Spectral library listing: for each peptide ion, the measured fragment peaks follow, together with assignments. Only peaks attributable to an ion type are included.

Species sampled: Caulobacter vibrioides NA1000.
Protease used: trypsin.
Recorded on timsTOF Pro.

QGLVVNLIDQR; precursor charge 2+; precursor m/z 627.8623
mz: 281.16, int: 0.10 (b(3)-18); mz: 282.14, int: 0.04 (b(3)-17)
mz: 286.15, int: 0.05 (y(2)-17); mz: 299.17, int: 0.34 (b(3))
mz: 303.18, int: 0.51 (y(2)); mz: 370.24, int: 0.08 (a(4))
mz: 380.23, int: 0.09 (b(4)-18); mz: 381.21, int: 0.21 (b(4)-17)
mz: 398.24, int: 0.13 (b(4)); mz: 418.21, int: 0.28 (y(3))
mz: 480.28, int: 0.08 (b(5)-17); mz: 531.29, int: 0.36 (y(4))
mz: 618.86, int: 0.52 (p-18^2+); mz: 644.37, int: 0.28 (y(5))
mz: 707.41, int: 0.08 (b(7)-17); mz: 741.39, int: 0.06 (y(6)-17)
mz: 758.41, int: 1.00 (y(6)); mz: 857.48, int: 0.87 (y(7))
mz: 934.53, int: 0.05 (b(9)-18); mz: 935.54, int: 0.05 (b(9)-18 iso1)
mz: 956.55, int: 0.45 (y(8)); mz: 1126.66, int: 0.10 (y(10))
mz: 1254.72, int: 0.10 (p)
Confidence in the match: 99%

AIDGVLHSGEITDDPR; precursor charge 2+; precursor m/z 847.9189
mz: 272.17, int: 0.48 (y(2)); mz: 357.18, int: 0.02 (b(4))
mz: 385.21, int: 0.04 (internal IDGV); mz: 387.19, int: 0.02 (y(3))
mz: 555.25, int: 0.02 (y(10)-17^2+); mz: 563.76, int: 0.02 (y(10)^2+)
mz: 620.30, int: 0.03 (y(11)^2+); mz: 620.81, int: 0.03 (y(11)^2+ iso1)
mz: 688.37, int: 0.02 (b(7)-18); mz: 698.35, int: 0.04 (y(13)^2+)
mz: 706.39, int: 0.04 (b(7)); mz: 746.86, int: 0.04 (y(14)-18^2+)
mz: 755.87, int: 0.04 (y(14)^2+); mz: 812.41, int: 0.02 (y(15)^2+)
mz: 839.42, int: 0.03 (p-17^2+); mz: 850.44, int: 0.06 (b(9))
mz: 989.45, int: 0.09 (y(9)); mz: 1126.52, int: 0.06 (y(10))
mz: 1694.84, int: 1.00 (p)
Confidence in the match: 99%

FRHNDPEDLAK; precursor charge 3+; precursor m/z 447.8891
mz: 218.15, int: 0.15 (y(2)); mz: 278.14, int: 0.41 (b(4)^2+)
mz: 287.15, int: 0.74 (b(2)-17); mz: 304.18, int: 0.30 (b(2))
mz: 326.65, int: 0.15 (b(5)-18^2+); mz: 327.14, int: 0.31 (b(5)-17^2+)
mz: 331.23, int: 0.19 (y(3)); mz: 335.65, int: 0.30 (b(5)^2+)
mz: 336.68, int: 0.17 (y(6)^2+); mz: 342.13, int: 0.49 (internal DPE)
mz: 424.21, int: 0.19 (b(3)-17); mz: 441.23, int: 0.41 (b(3))
mz: 455.21, int: 0.27 (internal PEDL); mz: 555.28, int: 0.63 (b(4))
mz: 575.30, int: 0.26 (y(5)); mz: 653.27, int: 0.17 (b(5)-17)
mz: 670.30, int: 0.96 (b(5)); mz: 672.35, int: 0.50 (y(6))
mz: 993.42, int: 0.45 (b(8)-18); mz: 1011.43, int: 1.00 (b(8))
Confidence in the match: 99%